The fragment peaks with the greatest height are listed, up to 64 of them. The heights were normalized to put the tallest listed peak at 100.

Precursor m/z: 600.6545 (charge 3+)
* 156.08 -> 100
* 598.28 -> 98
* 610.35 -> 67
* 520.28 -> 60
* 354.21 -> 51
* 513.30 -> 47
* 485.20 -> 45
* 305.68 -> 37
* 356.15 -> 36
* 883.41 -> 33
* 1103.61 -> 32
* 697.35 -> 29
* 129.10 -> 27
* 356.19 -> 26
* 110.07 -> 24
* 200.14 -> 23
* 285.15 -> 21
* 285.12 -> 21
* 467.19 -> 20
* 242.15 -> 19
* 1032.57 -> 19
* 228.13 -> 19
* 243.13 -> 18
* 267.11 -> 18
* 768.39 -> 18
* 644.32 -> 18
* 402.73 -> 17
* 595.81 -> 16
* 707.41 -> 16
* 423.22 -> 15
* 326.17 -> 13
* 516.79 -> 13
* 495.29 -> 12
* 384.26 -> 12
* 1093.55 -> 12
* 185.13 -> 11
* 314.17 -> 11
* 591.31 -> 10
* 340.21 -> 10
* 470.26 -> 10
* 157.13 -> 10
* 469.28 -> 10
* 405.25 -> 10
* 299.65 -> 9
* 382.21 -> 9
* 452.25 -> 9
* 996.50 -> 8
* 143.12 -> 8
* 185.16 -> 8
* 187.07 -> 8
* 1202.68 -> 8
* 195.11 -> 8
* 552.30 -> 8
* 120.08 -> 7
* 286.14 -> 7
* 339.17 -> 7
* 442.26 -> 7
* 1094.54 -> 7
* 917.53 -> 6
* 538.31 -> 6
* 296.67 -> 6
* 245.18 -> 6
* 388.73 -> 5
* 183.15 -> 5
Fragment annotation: y1+ +H 156.08, y2+ +E 285.12, y3+ +A 356.15, y4+ +E 485.20, y5+ +I 598.28, y5++ 299.65, y6+ +V 697.35, y7+ +A 768.39, y8+ +D 883.41, y9+ +L 996.50, y10+ +P 1093.55, y11++ +P 595.81, b2+ +AK 200.14, b4+ +AI 384.26, b5+ +E 513.30, b6+ +P 610.35, b6++ 305.68, b7+ +P 707.41, b7++ 354.21, b8++ +P 402.73, b10+ +LD 1032.57, b10++ 516.79, b11+ +A 1103.61, b12+ +V 1202.68, y2-H2O+ 267.11, y4-H2O+ 467.19, b5-H2O+ 495.29, b6-H2O++ 296.67, internal AI-CO 157.13, internal AI 185.13, internal DA 187.07, internal PP 195.11, internal IE 243.13, internal DAV 286.14, internal AIE 314.17, internal PLD 326.17, internal PPPL 405.25, internal PPLD 423.22, internal KAIE 442.26, internal PPPLD 520.28, internal PPPLDA 591.31, imm(H) 110.07
Shortlist:
1) AKAIEPPPLDAVIEAEH, very high
Modified residues: none
Theoretical neutral mass: 1798.9465 Da
Explained intensity: 81%
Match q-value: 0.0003
Protein: ATP-dependent RNA helicase A (DHX9, Q08211)
Species: Homo sapiens
Specificity: one end was not made by the enzyme
Order taken from the database: A1-K2, A3-I4

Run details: Source organism: Homo sapiens. The sample: material: prefrontal cortex, sarkosyl-insoluble filament extract; clinical group: FTLD-TDP type C; extract: sarkosyl-insoluble, chymotrypsin digest; fraction: 2. Enzyme used for proteolysis: chymotrypsin. Fragmentation: HCD; instrument: Q Exactive Plus.